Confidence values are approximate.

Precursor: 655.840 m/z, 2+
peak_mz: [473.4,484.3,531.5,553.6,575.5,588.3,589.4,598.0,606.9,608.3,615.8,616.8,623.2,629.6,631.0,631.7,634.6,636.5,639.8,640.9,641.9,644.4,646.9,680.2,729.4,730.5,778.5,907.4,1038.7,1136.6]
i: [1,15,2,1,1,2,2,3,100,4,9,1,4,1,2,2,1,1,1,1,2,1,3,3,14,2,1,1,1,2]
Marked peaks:
- y4, 484.3
- b5-H3PO4, 729.4
- b8-H3PO4, 1038.7
- parent-H3PO4++, 606.9
- parent-H2O++, 646.9
- b5-H3PO4 iso1, 730.5
ID: [TMT6plex]-GIMES[Phospho]PIVR (confident, 99%)
Elemental formula: C51[13C]4H97N13[15N]O18PS; Share of listed intensity explained: 73%; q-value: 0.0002; Organism: Mus musculus; Residues the ladder does not order: G1-S5, P6-R9

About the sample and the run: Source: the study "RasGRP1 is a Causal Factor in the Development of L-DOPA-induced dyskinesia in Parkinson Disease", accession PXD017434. The material is from Mus musculus. Sample details: material: striatum; treatment: L-DOPA; extract: phosphopeptide enrichment (Fe-NTA). The digestion used trypsin. Instrument: Orbitrap Fusion (fragmentation by CID). Fragment tolerance: 0.5 m/z.